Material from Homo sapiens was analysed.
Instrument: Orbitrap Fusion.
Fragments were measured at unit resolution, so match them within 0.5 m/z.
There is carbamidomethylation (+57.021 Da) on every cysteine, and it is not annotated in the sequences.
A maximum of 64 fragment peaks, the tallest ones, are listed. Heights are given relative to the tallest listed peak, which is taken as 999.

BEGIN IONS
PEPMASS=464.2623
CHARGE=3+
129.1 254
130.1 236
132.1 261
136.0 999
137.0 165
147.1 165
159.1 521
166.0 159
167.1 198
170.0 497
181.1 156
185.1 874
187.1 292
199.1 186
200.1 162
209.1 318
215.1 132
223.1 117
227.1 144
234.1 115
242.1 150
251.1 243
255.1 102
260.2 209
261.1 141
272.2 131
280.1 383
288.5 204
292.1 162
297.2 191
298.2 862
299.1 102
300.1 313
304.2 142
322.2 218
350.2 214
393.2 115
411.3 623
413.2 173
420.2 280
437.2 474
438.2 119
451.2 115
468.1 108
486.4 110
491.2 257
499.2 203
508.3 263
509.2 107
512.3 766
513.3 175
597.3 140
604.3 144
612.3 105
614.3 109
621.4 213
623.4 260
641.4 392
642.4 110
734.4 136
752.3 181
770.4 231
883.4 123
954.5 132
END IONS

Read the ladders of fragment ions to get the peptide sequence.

Given a precursor m/z of 464.2623 and a charge of 3+, the neutral mass equals 1389.765 Da.

Take water plus a proton (19.018) as the start and read the y series from the C-terminus:
y ion 185.1: +166.1 = unidentified residues
y ion 298.2: +113.1 = L/I
y ion 411.3: +113.1 = L/I
y ion 512.3: +101.0 = T
y ion 641.4: +129.1 = E
y ion 770.4: +129.0 = E
y ion 883.4: +113.0 = L/I
y ion 954.5: +71.1 = A
Delta (MH+ - last y): 436.3 = unidentified residues

Stepping through the b ions from the N-terminus, beginning from a proton (1.007):
b2 300.1: +299.1 = tentatively L/I + W, order unknown
b3 437.2: +137.1 = H
b4 508.3: +71.1 = A
b5 621.4: +113.1 = L/I

Sequence with mass gaps: [gap 299.1]HALEETLL[gap 166.1]. L stands for leucine or isoleucine, which have the same mass.

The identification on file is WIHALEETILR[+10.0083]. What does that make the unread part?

The gap of 299.1 is WI, calculated 299.163.
The gap of 166.1 is R[+10.0083], calculated 166.109.
The whole peptide comes to 1389.764 Da, against 1389.765 measured.

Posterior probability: 0.99
Matched peaks: 185.1 is y1; 298.2 is y2; 512.3 is y4; 411.3 is y3; 159.1 is imm(W); 437.2 is b3; 641.4 is y5; 280.1 is y2-H2O; 300.1 is b2; 508.3 is b4; 491.2 is b8^2 or b4-NH3; 770.4 is y6; 621.4 is b5; 167.1 is y1-H2O; 513.3 is y4 isotope; 604.3 is b10^2; 954.5 is y8; 272.2 is a2; 883.4 is y7; 438.2 is b3 isotope; 642.4 is y5 isotope; 509.2 is b4 isotope